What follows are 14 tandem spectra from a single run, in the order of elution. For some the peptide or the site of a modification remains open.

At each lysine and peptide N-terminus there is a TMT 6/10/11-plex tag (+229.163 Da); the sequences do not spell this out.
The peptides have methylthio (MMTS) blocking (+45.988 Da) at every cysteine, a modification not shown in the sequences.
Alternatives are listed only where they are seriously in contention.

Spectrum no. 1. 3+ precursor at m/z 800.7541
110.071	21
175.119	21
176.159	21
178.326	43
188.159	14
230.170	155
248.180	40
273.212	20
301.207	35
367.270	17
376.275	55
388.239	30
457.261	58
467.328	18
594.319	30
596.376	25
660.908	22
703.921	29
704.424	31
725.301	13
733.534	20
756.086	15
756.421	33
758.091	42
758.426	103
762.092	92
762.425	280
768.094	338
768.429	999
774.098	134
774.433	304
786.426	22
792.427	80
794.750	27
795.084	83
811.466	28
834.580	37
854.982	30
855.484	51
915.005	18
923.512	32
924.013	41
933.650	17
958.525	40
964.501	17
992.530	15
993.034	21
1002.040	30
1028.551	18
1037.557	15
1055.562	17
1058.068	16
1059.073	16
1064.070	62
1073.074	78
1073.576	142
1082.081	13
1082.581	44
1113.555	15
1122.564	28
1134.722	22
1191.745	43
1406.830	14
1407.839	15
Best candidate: ASS[Phospho]HSSQSQGGGSVTKK - 0.95
Labelled peaks:
376.28	y1
733.53	y2
367.27	y2²⁺
834.58	y3
933.65	y4
467.33	y4²⁺
1134.72	y7
1191.75	y8
596.38	y8²⁺
1406.83	y10
703.92	y10²⁺
811.47	y12²⁺
854.98	y13²⁺
923.51	y14²⁺
301.21	b1
388.24	b2
915.01	y14-NH3²⁺
457.26	b3-H3PO4
594.32	b4-H3PO4
725.30	b13-H2O²⁺
273.21	a1
768.09	parent-H3PO4³⁺
794.75	parent-H2O³⁺
795.08	parent-NH3³⁺
110.07	immonium H
230.17	tag ion
704.42	y10²⁺ iso1
855.48	y13²⁺ iso1
924.01	y14²⁺ iso1
1407.84	y10 iso1

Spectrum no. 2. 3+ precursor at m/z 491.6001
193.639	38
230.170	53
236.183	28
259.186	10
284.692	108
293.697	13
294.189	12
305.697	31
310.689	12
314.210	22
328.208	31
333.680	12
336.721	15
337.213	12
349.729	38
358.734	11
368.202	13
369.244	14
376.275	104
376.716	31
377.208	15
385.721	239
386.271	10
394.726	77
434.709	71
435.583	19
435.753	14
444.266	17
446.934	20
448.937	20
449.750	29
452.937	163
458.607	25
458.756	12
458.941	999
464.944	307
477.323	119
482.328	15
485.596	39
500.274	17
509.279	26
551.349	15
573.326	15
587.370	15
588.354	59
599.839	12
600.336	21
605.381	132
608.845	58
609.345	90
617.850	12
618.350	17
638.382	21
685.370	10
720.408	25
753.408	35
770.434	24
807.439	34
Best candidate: RLS[Phospho]SDQTK - 0.98
Labelled peaks:
376.28	y1
477.32	y2
605.38	y3
720.41	y4
807.44	y5
386.27	b1
193.64	b1²⁺
333.68	b3²⁺
434.71	b5²⁺
587.37	y3-H2O
588.35	y3-NH3
294.19	y3-H2O²⁺
482.33	b2-NH3
284.69	b3-H3PO4²⁺
328.21	b4-H3PO4²⁺
770.43	b5-H3PO4
385.72	b5-H3PO4²⁺
449.75	b6-H3PO4²⁺
500.27	b7-H3PO4²⁺
458.94	parent-H3PO4³⁺
485.60	parent-H2O³⁺
230.17	tag ion

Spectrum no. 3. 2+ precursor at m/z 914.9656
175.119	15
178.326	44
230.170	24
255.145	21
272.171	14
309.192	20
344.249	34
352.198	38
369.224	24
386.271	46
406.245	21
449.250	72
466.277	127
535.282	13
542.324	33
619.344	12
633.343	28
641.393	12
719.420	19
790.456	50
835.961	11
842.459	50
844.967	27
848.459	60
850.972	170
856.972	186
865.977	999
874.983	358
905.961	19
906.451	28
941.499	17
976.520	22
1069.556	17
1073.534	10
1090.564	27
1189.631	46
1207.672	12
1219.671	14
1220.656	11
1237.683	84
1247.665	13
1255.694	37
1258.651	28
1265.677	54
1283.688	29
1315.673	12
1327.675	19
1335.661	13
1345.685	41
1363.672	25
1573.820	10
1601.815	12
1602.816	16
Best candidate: RSS[Phospho]VNGEAGPVPPPR - 0.85; alternatively RS[Phospho]SVNGEAGPVPPPR - 0.10
The site of the modification is ambiguous.
Labelled peaks (best match):
175.12	y1
272.17	y2
369.22	y3
466.28	y4
719.42	y7
790.46	y8
976.52	y10
1090.56	y11
1189.63	y12
386.27	b1
255.15	y2-NH3
352.20	y3-NH3
449.25	y4-NH3
1073.53	y11-NH3
1258.65	y13-H3PO4
1345.69	y14-H3PO4
542.32	b3-H3PO4
641.39	b4-H3PO4
941.50	b7-H3PO4
1069.56	b9-H3PO4
535.28	b9-H3PO4²⁺
1265.68	b11-H3PO4
633.34	b11-H3PO4²⁺
865.98	parent-H3PO4²⁺
905.96	parent-H2O²⁺
906.45	parent-NH3²⁺
230.17	tag ion

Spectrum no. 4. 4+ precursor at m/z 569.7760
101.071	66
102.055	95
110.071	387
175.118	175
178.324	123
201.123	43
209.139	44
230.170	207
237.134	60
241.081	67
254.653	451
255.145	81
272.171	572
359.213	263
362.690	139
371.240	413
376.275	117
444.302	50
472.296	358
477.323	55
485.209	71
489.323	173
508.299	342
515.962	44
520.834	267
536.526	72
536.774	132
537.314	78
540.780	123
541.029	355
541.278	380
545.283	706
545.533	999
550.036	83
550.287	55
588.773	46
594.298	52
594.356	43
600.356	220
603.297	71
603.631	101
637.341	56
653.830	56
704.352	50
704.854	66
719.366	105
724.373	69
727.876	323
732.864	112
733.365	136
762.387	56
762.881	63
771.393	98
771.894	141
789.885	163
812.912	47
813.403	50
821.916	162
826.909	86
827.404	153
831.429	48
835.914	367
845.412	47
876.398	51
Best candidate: EIQNGTLRES[Phospho]DSEHVPR - 0.75; alternatively EIQNGT[Phospho]LRESDSEHVPR - 0.25
The site of the modification is ambiguous.
Labelled peaks (best match):
175.12	y1
272.17	y2
371.24	y3
508.30	y4
254.65	y4²⁺
637.34	y5
724.37	y6
362.69	y6²⁺
359.21	b1
472.30	b2
600.36	b3
255.15	y2-NH3
653.83	y11-H3PO4²⁺
704.35	y12-H3PO4²⁺
732.86	y13-H3PO4²⁺
789.89	y14-H3PO4²⁺
727.88	b11-H3PO4²⁺
771.39	b12-H3PO4²⁺
835.91	b13-H3PO4²⁺
444.30	a2
545.28	parent-H3PO4⁴⁺
209.14	internal-HV-CO
237.13	internal-HV
101.07	immonium Q
102.06	immonium E
110.07	immonium H
230.17	tag ion
545.53	parent-H3PO4⁴⁺ iso1
704.85	y12-H3PO4²⁺ iso1
733.37	y13-H3PO4²⁺ iso1
771.89	b12-H3PO4²⁺ iso1

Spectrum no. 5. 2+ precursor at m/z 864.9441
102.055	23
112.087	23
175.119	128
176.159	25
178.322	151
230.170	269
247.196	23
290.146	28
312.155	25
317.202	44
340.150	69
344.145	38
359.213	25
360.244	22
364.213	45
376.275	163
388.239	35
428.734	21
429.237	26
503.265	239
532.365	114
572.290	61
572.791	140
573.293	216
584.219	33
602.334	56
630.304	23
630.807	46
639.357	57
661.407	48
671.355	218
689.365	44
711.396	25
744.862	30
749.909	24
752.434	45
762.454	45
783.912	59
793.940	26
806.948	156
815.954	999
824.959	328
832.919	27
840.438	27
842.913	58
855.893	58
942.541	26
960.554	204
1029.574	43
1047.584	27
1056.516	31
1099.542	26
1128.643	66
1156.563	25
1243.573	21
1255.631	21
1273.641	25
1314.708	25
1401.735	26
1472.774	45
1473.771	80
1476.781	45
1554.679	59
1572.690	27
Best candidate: SADVS[Phospho]PTTEGVK - 0.95
Labelled peaks:
376.28	y1
532.37	y3
661.41	y4
762.45	y5
960.55	y7
317.20	b1
388.24	b2
503.27	b3
602.33	b4
942.54	y7-H2O
1029.57	y8-H3PO4
1128.64	y9-H3PO4
1314.71	y11-H3PO4
671.36	b5-H3PO4
1099.54	b9-H3PO4
1156.56	b10-H3PO4
1255.63	b11-H3PO4
360.24	a2
815.95	parent-H3PO4²⁺
102.06	immonium E
230.17	tag ion

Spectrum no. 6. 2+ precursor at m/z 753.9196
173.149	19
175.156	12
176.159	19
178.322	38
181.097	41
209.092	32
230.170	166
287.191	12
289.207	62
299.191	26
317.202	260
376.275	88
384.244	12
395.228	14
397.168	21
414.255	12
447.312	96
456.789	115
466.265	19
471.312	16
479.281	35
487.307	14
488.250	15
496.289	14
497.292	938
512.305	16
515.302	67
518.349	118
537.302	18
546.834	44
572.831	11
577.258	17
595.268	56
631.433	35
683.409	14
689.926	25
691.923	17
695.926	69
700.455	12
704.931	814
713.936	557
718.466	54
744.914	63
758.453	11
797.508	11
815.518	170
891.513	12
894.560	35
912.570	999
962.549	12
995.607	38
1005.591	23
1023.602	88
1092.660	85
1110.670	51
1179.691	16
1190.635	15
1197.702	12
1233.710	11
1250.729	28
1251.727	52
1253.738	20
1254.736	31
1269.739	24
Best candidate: SPT[Phospho]PPSIAAK - 0.99
Labelled peaks:
376.28	y1
447.31	y2
518.35	y3
631.43	y4
718.47	y5
815.52	y6
912.57	y7
456.79	y7²⁺
1190.64	y9
317.20	b1
414.26	b2
595.27	b3
700.46	y5-H2O
797.51	y6-H2O
894.56	y7-H2O
995.61	y8-H3PO4
1092.66	y9-H3PO4
546.83	y9-H3PO4²⁺
497.29	b3-H3PO4
577.26	b3-H2O
891.51	b7-H3PO4
962.55	b8-H3PO4
289.21	a1
704.93	parent-H3PO4²⁺
744.91	parent-H2O²⁺
395.23	internal-PPSI
466.27	internal-PPSIA
537.30	internal-PPSIAA
230.17	tag ion

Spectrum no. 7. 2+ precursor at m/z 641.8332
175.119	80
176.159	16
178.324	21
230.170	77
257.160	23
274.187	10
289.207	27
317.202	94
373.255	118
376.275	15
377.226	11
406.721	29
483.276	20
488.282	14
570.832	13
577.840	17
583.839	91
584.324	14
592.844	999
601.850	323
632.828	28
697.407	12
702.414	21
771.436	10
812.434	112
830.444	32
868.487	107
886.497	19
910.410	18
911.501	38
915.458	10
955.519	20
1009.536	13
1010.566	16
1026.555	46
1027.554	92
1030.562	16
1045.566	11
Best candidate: SPS[Phospho]TIDVVR - 0.65; alternatively S[Phospho]PSTIDVVR - 0.30
The site of the modification is ambiguous.
Labelled peaks (best match):
175.12	y1
274.19	y2
373.26	y3
488.28	y4
702.41	y6
317.20	b1
910.41	b6
257.16	y2-NH3
771.44	y7-H3PO4
868.49	y8-H3PO4
483.28	b3-H3PO4
584.32	b4-H3PO4
697.41	b5-H3PO4
812.43	b6-H3PO4
911.50	b7-H3PO4
1010.57	b8-H3PO4
289.21	a1
592.84	parent-H3PO4²⁺
632.83	parent-H2O²⁺
230.17	tag ion

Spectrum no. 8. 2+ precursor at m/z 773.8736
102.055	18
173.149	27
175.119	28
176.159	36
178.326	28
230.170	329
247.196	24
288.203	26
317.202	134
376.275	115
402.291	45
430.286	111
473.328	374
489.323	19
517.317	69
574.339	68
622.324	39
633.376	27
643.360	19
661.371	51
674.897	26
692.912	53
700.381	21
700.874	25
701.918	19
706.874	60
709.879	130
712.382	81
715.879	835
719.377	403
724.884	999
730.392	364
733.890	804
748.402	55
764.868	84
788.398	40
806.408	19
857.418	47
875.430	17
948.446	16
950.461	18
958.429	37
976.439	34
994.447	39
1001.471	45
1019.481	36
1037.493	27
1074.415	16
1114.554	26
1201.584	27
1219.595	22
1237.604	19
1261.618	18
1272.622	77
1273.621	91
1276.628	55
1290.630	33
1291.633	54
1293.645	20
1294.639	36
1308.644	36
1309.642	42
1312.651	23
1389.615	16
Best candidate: SLSGSS[Phospho]PCPK - 0.90; alternatively SLSGS[Phospho]SPCPK - 0.10
The site of the modification is ambiguous.
Labelled peaks (best match):
376.28	y1
473.33	y2
622.32	y3
719.38	y4
317.20	b1
430.29	b2
517.32	b3
574.34	b4
661.37	b5
1074.42	b8
788.40	y5-H3PO4
875.43	y6-H3PO4
1019.48	y8-H3PO4
643.36	b5-H2O
730.39	b6-H3PO4
976.44	b8-H3PO4
402.29	a2
489.32	a3
633.38	a5
724.88	parent-H3PO4²⁺
764.87	parent-H2O²⁺
230.17	tag ion

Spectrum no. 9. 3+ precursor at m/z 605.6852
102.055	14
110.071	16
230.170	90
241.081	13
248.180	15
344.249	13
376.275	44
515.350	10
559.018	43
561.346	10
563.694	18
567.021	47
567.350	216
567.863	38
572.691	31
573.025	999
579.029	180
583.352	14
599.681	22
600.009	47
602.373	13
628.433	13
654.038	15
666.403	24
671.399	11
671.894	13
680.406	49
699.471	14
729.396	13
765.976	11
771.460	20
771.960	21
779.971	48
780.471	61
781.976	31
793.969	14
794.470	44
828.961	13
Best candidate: RQS[Phospho]FASLALRK - 0.80; alternatively RQSFAS[Phospho]LALRK - 0.10
The site of the modification is ambiguous.
Labelled peaks (best match):
376.28	y1
567.86	y8²⁺
515.35	y2-NH3
628.43	y3-NH3
699.47	y4-NH3
602.37	y9-H3PO4²⁺
666.40	y10-H3PO4²⁺
583.35	b3-H3PO4
671.40	b10-H3PO4²⁺
573.03	parent-H3PO4³⁺
599.68	parent-H2O³⁺
600.01	parent-NH3³⁺
230.17	tag ion

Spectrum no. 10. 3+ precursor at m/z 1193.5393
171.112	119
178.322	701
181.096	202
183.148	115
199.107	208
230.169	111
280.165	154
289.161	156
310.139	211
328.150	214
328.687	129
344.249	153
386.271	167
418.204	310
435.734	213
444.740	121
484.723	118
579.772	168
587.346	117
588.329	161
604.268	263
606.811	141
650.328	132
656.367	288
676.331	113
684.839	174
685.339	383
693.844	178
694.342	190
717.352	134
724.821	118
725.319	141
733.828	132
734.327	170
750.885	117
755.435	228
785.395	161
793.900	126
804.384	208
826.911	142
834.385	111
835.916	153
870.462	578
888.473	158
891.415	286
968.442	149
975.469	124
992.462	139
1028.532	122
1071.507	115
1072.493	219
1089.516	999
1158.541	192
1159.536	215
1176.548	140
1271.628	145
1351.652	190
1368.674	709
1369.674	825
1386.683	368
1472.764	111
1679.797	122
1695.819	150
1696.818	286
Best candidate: RSNS[Phospho]VDTGPSSSLSTPTEPLS[Phospho]PTSSLGEERN - 0.80
Labelled peaks:
289.16	y2
418.20	y3
604.27	y5
717.35	y6
804.38	y7
891.42	y8
992.46	y9
1089.52	y10
733.83	y13²⁺
386.27	b1
587.35	b3
968.44	b6
484.72	b6²⁺
1071.51	y10-H2O
1072.49	y10-NH3
1158.54	y11-H3PO4
579.77	y11-H3PO4²⁺
1271.63	y12-H3PO4
1368.67	y13-H3PO4
684.84	y13-H3PO4²⁺
724.82	y13-H2O²⁺
725.32	y13-NH3²⁺
1695.82	y16-H3PO4
656.37	b4-H3PO4
328.69	b4-H3PO4²⁺
755.44	b5-H3PO4
870.46	b6-H3PO4
435.73	b6-H3PO4²⁺
1028.53	b8-H3PO4
606.81	b10-H3PO4²⁺
650.33	b11-H3PO4²⁺
1386.68	b12-H3PO4
693.84	b12-H3PO4²⁺
793.90	b14-H3PO4²⁺
171.11	internal-LG
181.10	internal-TP-H2O
199.11	internal-TP
310.14	internal-PTE-H2O
328.15	internal-PTE
230.17	tag ion
694.34	b12-H3PO4²⁺ iso1
734.33	y13²⁺ iso1
1159.54	y11-H3PO4 iso1
1369.67	y13-H3PO4 iso1
1696.82	y16-H3PO4 iso1

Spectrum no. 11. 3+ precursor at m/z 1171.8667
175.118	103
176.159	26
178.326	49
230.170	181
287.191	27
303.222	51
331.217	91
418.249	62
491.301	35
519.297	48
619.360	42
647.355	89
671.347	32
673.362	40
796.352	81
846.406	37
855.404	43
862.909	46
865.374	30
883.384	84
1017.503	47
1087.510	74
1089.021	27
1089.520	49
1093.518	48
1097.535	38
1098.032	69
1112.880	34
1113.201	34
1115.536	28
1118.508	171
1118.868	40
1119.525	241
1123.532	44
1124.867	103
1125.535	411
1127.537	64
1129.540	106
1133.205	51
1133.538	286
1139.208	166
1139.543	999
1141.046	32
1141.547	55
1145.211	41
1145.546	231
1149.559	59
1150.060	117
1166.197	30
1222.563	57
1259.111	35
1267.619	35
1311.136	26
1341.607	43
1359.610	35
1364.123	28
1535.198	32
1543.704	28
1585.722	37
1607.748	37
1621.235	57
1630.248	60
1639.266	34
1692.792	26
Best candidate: TSTQCSPLESTGTRPPRPGS[Phospho]PQACPNSSLR - 0.65; alternatively TSTQCSPLES[Phospho]TGTRPPRPGSPQACPNSSLR - 0.10; alternatively TSTQCSPLEST[Phospho]GTRPPRPGSPQACPNSSLR - 0.05
The site of the modification is ambiguous.
Labelled peaks (best match):
175.12	y1
673.36	y6
1118.51	y10
331.22	b1
418.25	b2
519.30	b3
647.36	b4
796.35	b5
883.38	b6
1093.52	b8
1222.56	b9
862.91	b14²⁺
1341.61	y13-H3PO4
846.41	y16-H3PO4²⁺
1097.54	y21-H3PO4²⁺
865.37	b6-H2O
1149.56	b20-H3PO4²⁺
303.22	a1
491.30	a3
619.36	a4
1139.21	parent-H3PO4³⁺
1166.20	parent-NH3³⁺
230.17	tag ion
1098.03	y21-H3PO4²⁺ iso1
1150.06	b20-H3PO4²⁺ iso1

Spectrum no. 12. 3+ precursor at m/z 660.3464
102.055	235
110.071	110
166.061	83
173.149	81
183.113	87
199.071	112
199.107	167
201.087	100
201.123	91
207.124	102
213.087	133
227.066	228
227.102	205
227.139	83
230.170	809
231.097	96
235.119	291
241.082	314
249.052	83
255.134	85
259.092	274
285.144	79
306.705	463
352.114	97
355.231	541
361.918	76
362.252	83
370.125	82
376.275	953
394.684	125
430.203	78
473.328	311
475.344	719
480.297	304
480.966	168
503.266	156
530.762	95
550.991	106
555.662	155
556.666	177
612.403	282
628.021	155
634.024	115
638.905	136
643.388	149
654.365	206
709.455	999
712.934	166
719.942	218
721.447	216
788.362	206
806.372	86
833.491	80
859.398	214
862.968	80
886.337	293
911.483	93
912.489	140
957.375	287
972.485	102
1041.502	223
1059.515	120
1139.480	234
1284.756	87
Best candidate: TGDS[Phospho]TDALSLPHVK - 0.55; alternatively TGDST[Phospho]DALSLPHVK - 0.45
The site of the modification is ambiguous.
Labelled peaks (best match):
376.28	y1
475.34	y2
612.40	y3
306.71	y3²⁺
709.46	y4
355.23	y4²⁺
503.27	b3
886.34	b6
957.38	b7
788.36	b6-H3PO4
859.40	b7-H3PO4
972.49	b8-H3PO4
1059.52	b9-H3PO4
1139.48	b9-H2O
183.11	internal-LS-H2O
201.12	internal-LS
207.12	internal-PH-CO
235.12	internal-PH
110.07	immonium H
230.17	tag ion

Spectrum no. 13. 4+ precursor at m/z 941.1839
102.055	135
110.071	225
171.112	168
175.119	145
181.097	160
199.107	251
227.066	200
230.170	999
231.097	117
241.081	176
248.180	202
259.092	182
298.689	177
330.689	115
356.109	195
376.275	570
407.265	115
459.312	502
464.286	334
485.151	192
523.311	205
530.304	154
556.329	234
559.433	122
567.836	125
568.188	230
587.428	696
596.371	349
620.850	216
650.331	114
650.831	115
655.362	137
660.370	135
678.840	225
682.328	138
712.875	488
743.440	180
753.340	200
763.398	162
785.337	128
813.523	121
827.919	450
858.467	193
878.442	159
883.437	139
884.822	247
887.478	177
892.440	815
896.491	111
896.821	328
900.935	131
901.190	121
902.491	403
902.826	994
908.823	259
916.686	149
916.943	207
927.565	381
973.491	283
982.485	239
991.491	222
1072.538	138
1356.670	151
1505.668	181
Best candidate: KPENPSES[Phospho]DTEEPTICGPTQDDFHM[Oxidation]K - 0.95
Labelled peaks:
376.28	y1
523.31	y2
660.37	y3
330.69	y3²⁺
682.33	y9²⁺
785.34	y11²⁺
587.43	b1
813.52	b3
407.27	b3²⁺
927.57	b4
464.29	b4²⁺
556.33	b6²⁺
620.85	b7²⁺
459.31	y2-CH4SO
596.37	y3-CH4SO
298.69	y3-CH4SO²⁺
743.44	y4-CH4SO
858.47	y5-CH4SO
973.49	y6-CH4SO
650.33	y9-CH4SO²⁺
1356.67	y10-CH4SO
1505.67	y11-CH4SO
753.34	y11-CH4SO²⁺
655.36	b8-H3PO4²⁺
712.88	b9-H3PO4²⁺
763.40	b10-H3PO4²⁺
827.92	b11-H3PO4²⁺
892.44	b12-H3PO4²⁺
991.49	b14-H3PO4²⁺
559.43	a1
916.69	parent-H3PO4⁴⁺
171.11	internal-PT-CO
181.10	internal-PT-H2O
199.11	internal-PT
231.10	internal-TE
241.08	internal-EE-H2O
259.09	internal-EE
102.06	immonium E
110.07	immonium H
230.17	tag ion
650.83	y9-CH4SO²⁺ iso1
916.94	parent-H3PO4⁴⁺ iso1

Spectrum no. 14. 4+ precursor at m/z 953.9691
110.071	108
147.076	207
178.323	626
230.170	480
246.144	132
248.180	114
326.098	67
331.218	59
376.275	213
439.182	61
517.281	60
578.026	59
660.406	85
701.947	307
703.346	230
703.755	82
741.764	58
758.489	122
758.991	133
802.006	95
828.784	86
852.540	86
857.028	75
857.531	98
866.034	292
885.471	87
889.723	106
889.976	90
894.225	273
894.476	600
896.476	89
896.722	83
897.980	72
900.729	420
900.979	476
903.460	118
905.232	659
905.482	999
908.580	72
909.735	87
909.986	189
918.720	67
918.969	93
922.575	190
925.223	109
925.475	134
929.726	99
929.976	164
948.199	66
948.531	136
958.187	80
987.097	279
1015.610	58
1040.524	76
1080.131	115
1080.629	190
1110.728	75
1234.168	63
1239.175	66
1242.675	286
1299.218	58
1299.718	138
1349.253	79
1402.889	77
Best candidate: TGEADLSHTS[Phospho]S[Phospho]DDESRAGTPSLVTYLKK - 0.10; alternatively TGEADLSHTS[Phospho]SDDESRAGT[Phospho]PSLVTYLKK - 0.05; alternatively TGEADLSHTSSDDES[Phospho]RAGT[Phospho]PSLVTYLKK - 0.05; alternatively TGEADLSHTS[Phospho]SDDES[Phospho]RAGTPSLVTYLKK - 0.05
The site of the modification is ambiguous.
Labelled peaks (best match):
376.28	y1
1110.73	y5
660.41	y14³⁺
741.76	y16³⁺
331.22	b1
517.28	b3
703.35	b5
903.46	b7
1040.52	b8
110.07	immonium H
230.17	tag ion

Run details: The sample is from Mus musculus. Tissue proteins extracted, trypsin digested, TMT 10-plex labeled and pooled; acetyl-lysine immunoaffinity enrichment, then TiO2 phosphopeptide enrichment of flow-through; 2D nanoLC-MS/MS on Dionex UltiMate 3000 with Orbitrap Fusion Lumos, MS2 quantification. Sample details: strain: C57BL/6J; material: quadriceps muscle; extract: TiO2 phosphopeptide enrichment (acetyl-lysine flow-through); sex: female; mixed groups: young, aged, aged + Corylin, pooled reference. The proteins underwent trypsin digestion. The data come from Orbitrap Fusion Lumos.